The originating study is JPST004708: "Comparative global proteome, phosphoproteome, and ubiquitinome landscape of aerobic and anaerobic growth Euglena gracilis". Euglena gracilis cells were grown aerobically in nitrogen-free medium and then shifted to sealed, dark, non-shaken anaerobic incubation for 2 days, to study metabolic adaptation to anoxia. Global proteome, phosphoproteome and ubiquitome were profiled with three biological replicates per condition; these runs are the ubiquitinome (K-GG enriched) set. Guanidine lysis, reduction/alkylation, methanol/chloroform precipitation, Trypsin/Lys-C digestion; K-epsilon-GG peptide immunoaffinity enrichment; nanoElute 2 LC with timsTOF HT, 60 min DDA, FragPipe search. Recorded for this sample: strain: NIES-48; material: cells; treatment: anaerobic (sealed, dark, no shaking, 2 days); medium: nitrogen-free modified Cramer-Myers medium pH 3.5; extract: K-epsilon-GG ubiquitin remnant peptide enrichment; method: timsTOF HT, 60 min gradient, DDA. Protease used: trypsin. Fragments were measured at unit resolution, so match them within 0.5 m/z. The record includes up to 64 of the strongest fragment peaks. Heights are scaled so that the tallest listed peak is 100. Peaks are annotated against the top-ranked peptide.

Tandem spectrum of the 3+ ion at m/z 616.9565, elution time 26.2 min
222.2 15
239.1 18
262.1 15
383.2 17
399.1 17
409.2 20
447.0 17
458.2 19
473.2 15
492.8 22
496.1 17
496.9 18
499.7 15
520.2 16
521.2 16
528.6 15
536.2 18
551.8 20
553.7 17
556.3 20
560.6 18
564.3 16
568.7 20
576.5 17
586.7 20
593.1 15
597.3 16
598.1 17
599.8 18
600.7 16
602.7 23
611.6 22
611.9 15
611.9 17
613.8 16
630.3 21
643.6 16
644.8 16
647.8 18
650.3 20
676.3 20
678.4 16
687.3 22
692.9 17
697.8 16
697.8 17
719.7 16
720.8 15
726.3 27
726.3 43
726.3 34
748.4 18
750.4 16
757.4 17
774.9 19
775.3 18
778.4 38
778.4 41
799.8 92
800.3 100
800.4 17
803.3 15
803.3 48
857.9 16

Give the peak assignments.
262.1 y2, 409.2 y3, 650.3 y5, 778.4 y6, 726.3 y12 2+, 800.3 y13 2+, 556.3 b5, 803.3 b7, 536.2 b9 2+, 520.2 y4-NH3, 647.8 y10 2+ or b11-H2O 2+

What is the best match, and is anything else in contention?
HIFTGSC[+57.0215]HMQIQFSR
ID confidence: 0.99

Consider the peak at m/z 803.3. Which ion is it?
The ion at m/z 803.3 is b7, corresponding to the first 7 residues (HIFTGSC), charge 1+.

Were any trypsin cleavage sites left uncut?
Zero missed sites.

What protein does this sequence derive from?
Polypyrimidine tract-binding protein 1/2 (PTBP-A, A0AA51UAN1), residues 185 to 199.

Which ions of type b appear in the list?
b5, b7 and b9.